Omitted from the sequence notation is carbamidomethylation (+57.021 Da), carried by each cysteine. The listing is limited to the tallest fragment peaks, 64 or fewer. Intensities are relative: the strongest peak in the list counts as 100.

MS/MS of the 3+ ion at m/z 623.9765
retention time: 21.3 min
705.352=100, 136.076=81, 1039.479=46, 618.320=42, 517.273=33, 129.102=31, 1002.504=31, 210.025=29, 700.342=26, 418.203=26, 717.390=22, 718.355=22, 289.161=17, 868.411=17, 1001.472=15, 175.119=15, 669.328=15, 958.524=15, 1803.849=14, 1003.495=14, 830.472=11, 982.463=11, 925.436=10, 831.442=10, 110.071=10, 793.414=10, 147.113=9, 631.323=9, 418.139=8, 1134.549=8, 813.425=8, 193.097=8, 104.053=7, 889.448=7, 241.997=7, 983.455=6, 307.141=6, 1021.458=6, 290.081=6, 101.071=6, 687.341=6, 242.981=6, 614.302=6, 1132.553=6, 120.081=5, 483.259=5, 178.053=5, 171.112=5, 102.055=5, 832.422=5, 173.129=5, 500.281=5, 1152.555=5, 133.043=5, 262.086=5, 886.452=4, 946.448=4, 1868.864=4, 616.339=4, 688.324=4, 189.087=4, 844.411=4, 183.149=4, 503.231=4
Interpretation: unidentified

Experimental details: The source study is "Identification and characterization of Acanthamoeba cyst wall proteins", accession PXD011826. The sample was prepared from Acanthamoeba castellanii str. Neff. Proteomic identification of cyst wall proteins of Acanthamoeba castellanii from purified mature cyst walls. Biological replicates were digested in solution or in gel with trypsin or chymotrypsin and analysed by LC-MS/MS to identify lectin families. Conditions of this sample: strain: Neff; material: purified mature cyst walls. Peptides were produced with trypsin as the protease.